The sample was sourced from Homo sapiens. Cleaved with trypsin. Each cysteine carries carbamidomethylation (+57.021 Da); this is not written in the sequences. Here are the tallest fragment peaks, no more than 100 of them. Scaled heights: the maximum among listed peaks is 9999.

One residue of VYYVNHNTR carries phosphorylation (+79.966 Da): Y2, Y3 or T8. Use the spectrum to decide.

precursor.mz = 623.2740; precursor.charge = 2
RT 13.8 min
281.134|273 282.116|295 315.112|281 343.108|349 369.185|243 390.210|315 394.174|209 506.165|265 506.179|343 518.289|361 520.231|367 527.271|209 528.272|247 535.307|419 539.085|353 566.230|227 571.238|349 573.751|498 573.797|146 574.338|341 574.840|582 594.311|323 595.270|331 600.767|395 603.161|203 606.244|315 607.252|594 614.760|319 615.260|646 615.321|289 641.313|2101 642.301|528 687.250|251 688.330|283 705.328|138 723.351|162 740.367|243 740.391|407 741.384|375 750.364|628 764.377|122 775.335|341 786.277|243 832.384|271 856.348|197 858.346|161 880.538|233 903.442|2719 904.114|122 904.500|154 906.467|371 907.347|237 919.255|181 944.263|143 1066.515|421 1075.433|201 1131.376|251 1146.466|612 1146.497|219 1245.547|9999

b2 at 343.108 and y7 at 903.442 will fit Y2 but will not fit Y3. Modification at Y2 explains y5 at 641.313, y6 at 740.391 and y7 at 903.442; modification at T8 does not. Modified at Y2: VY(ph)YVNHNTR.

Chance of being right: 99%
Marked peaks: p at 1245.547; y7 at 903.442; y5 at 641.313; y8 at 1146.466; y8++ at 573.751; y6 at 740.391; b2 at 343.108; p-NH3++ at 614.760; y3 at 390.210; a2 at 315.112; b3 at 506.165; y4 at 527.271; b6 at 856.348; y6-NH3 at 723.351